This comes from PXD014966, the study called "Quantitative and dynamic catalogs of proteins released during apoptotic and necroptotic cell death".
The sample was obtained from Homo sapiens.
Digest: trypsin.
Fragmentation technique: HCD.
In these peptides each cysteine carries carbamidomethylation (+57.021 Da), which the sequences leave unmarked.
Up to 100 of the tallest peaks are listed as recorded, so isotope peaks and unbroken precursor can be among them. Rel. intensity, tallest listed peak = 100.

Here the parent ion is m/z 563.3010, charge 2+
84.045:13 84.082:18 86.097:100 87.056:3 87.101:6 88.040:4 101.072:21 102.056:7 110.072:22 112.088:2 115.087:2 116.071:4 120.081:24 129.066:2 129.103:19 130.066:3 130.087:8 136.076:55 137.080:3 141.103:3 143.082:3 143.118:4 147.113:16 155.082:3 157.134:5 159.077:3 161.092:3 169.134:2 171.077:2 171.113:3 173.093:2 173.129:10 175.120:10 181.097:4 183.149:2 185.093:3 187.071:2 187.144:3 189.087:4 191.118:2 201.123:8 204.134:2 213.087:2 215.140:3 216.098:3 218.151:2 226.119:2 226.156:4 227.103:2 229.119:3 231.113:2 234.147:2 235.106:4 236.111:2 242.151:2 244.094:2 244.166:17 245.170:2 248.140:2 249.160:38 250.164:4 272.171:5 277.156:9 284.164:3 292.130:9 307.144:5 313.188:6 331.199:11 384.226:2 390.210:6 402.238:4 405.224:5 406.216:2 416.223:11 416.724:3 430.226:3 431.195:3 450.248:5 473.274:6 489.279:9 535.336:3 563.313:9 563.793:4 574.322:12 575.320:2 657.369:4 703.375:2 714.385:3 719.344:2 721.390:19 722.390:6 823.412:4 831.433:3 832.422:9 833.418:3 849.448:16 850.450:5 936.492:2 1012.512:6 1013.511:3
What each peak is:
L/I immonium	86.097
Y immonium	136.076
a(2)	249.160
F immonium	120.081
Q immonium	101.072
y(1)-H2O	129.103
y(7)	721.390
K-NH3 immonium	84.082
y(2)	244.166
y(8)	849.448
y(1)	147.113
Q-NH3 immonium	84.045
y(6)	574.322
y(8)-H2O^2+	416.223
y(3)	331.199
b(2)	277.156
y(8)-NH3	832.422
internal YQ	292.130
y(1)-NH3	130.087
y(3)-H2O	313.188
y(5)	473.274
y(7) 13C	722.390
L/I immonium 13C	87.101
y(9)	1012.512
y(8) 13C	850.450
y(2)-H2O	226.156
y(4)	402.238
a(2) 13C	250.164
Y immonium 13C	137.080
internal AA	143.082
y(8)-NH3 13C	833.418
y(8)-H2O	831.433
y(9) 13C	1013.511
internal AS	159.077
internal SP	185.093
internal TA-H2O	155.082
y(8)-H2O^2+ 13C	416.724
y(7)-H2O	703.375
y(6) 13C	575.320
y(2) 13C	245.170
internal TA	173.093
y(4)-H2O	384.226
internal AA-CO	115.087
Sequence: IYQFTAASPK
Assignment confidence: 99%
Modifications: none
Calculated mass: 1124.5866 Da
Precursor mass error: +0.7 ppm
Share of listed intensity explained: 69%
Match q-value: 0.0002
From protein: Src kinase-associated phosphoprotein 2 (SKAP2, O75563)
Location: 196-205
Species: Homo sapiens
Neutral mass: 1124.587 Da